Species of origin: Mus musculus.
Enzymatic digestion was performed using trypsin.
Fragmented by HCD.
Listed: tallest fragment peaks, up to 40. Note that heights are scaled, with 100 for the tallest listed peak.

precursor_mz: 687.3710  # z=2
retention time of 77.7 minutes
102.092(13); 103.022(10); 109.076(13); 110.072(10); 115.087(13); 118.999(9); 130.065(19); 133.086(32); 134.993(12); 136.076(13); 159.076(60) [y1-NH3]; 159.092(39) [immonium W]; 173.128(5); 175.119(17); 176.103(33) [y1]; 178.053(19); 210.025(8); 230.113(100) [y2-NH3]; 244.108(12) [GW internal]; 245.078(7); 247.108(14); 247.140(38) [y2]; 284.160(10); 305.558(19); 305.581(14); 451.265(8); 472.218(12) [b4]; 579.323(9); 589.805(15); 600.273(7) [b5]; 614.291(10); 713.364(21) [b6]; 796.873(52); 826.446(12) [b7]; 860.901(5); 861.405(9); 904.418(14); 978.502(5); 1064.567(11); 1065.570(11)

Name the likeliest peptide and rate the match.
#1 VGWEQLLTSIAR[Deamidated] [fairly high, 90%]

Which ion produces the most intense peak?
For m/z 230.113, the assignment is y2-NH3: the last 2 residues (AR), charge 1+ after loss of ammonia.